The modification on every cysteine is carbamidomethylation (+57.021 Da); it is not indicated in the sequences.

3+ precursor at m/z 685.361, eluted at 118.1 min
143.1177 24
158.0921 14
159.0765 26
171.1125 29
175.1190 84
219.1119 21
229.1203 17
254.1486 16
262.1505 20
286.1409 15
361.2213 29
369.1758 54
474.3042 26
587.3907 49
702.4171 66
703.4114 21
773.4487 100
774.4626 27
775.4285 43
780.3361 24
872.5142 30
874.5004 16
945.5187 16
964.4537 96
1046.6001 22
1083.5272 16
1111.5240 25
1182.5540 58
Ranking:
- YVDRMDLAFAVADLIVSR (confidence 0.99)
Backbone bonds with an ion: 11 of 17
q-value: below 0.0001
Neutral mass: 2053.061 Da
Fragment assignments:
773.4487,y7+
964.4537,b8+
175.1190,y1+
702.4171,y6+
1182.5540,b10+
587.3907,y5+
872.5142,y8+
171.1125,internal-AV
361.2213,y3+
474.3042,y4+
1111.5240,b9+
143.1177,internal-AV-CO
780.3361,b6+
219.1119,internal-AF
262.1505,y2+
229.1203,internal-DL
1083.5272,a9+
286.1409,internal-VAD
158.0921,y1-NH3+

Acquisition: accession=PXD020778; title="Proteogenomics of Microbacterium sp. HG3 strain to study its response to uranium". Organism: Microbacterium sp. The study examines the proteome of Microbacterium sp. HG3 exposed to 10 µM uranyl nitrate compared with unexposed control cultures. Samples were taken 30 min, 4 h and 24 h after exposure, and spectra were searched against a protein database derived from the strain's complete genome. Sample conditions: strain: HG3. enzyme=trypsin. Measurements were performed with Q Exactive HF as the instrument.